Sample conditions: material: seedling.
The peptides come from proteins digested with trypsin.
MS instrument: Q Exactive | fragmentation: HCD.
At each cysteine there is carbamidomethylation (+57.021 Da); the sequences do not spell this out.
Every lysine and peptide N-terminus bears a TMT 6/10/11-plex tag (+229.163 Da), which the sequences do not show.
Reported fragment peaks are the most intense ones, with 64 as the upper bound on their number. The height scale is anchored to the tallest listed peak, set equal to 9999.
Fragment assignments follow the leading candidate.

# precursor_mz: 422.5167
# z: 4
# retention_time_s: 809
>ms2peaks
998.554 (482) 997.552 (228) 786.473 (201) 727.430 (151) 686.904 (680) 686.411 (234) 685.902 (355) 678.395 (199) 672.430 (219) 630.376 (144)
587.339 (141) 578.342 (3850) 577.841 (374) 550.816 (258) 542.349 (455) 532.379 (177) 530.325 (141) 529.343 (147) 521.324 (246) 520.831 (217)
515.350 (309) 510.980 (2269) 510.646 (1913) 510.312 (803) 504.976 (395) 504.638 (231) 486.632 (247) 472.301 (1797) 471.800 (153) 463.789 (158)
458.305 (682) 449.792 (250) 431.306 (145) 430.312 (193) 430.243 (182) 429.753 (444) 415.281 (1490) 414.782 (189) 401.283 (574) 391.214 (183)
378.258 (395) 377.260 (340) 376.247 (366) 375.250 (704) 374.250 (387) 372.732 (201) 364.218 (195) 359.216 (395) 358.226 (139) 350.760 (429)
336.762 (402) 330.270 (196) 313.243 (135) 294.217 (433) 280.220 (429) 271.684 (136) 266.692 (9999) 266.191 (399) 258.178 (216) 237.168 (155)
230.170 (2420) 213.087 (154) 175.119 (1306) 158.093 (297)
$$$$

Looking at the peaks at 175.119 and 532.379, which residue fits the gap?
The match is lysine (K) with a TMT 6/10/11-plex tag: gap 357.260, residue mass 357.258.

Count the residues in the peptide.
Its length is 8 residues.

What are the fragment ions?
158.093 y1-NH3
175.119 y1
213.087 int PD
230.170 whole tag
258.178 y2-NH3^2
266.692 y2^2
294.217 b1^2
350.760 b2^2
364.218 y4-NH3^2
372.732 y4^2
415.281 b3^2
429.753 y5^2
463.789 b4-NH3^2
472.301 b4^2
515.350 y2-NH3
520.831 b5^2
532.379 y2
550.816 y7^2
578.342 b6^2
630.376 y3-NH3
727.430 y4-NH3

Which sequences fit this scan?
KLENPDKR
Match confidence: 99%

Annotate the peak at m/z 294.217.
The peak at m/z 294.217 belongs to b1^2, i.e. the first residue (K), charge 2+.

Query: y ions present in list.
y1, y2, y4, y5 and y7.